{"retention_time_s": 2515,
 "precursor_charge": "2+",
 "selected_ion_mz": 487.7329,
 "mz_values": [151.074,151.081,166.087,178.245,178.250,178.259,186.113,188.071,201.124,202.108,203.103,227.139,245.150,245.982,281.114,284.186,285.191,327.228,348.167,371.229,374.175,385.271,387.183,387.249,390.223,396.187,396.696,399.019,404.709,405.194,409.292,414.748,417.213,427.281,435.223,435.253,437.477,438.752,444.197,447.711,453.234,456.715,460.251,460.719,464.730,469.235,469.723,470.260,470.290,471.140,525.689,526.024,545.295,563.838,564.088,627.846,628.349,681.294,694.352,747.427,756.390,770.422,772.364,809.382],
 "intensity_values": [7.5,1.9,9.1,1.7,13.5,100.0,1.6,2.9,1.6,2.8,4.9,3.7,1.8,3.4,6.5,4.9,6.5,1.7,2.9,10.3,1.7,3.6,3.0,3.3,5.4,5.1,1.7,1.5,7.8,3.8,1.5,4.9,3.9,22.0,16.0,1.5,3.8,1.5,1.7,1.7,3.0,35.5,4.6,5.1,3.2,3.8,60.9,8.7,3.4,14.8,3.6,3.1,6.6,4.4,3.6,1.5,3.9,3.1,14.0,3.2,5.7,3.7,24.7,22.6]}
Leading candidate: TTTRSFDF - firm
Calculated monoisotopic mass: 973.4505 Da; Precursor mass error: +0.8 ppm; Intensity explained: 18%; Bonds covered: 4 of 7; Taxon: Homo sapiens; Precursor neutral mass: 973.451 Da; Stretches of unproven order: T3-R4, S5-F6
Peaks accounted for: y1 = 166.087 | b2 = 203.103 | y2 = 281.114 | b7-H2O^2 = 396.187 | b7^2 = 405.194 | b4 = 460.251 | b6 = 694.352 | y6 = 772.364 | b7 = 809.382

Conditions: This one is from Homo sapiens. Sample conditions: material: brain tumor tissue; clinical group: medulloblastoma; extract: HLA class I immunoprecipitation (W6/32). Protease: none. MS2 spectra: CID, acquired on Orbitrap Fusion Lumos.